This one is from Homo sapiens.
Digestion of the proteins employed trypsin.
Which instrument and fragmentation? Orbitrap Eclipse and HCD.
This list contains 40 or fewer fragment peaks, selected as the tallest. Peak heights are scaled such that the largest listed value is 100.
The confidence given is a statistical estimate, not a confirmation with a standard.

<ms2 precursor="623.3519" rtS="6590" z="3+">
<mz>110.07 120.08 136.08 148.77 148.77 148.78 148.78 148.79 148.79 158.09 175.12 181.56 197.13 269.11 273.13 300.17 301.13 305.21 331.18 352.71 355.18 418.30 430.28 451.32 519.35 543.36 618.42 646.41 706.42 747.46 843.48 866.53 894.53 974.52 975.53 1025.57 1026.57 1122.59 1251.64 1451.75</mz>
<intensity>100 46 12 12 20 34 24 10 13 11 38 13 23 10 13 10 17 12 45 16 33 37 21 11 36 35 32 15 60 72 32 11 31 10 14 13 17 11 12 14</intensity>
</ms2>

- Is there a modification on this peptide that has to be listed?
  Yes, it carries a TMTpro tag on the N-terminus.

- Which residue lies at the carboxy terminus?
  R, arginine.

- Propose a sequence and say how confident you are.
  (+304.21)-LTVEFMHYIIAAR 0.99

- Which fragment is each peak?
  - 175.12: y1
- 430.28: y4
- 543.36: y5
- 706.42: y6
- 843.48: y7
- 974.52: y8
- 418.30: b1
- 519.35: b2
- 618.42: b3
- 747.46: b4
- 894.53: b5
- 1025.57: b6
- 158.09: y1-NH3
- 300.17: y3-NH3
- 866.53: a5
- 269.11: int. MH
- 273.13: int. HY-CO
- 301.13: int. HY
- 110.07: immonium H
- 120.08: immonium F
- 136.08: immonium Y
- 305.21: tag ion

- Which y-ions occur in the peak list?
  y1, y4, y5, y6, y7 and y8.

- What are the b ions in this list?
  b1, b2, b3, b4, b5 and b6.

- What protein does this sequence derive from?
  Pescadillo homolog (PES1, O00541), residues 164 to 176.

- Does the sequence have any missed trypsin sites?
  None present.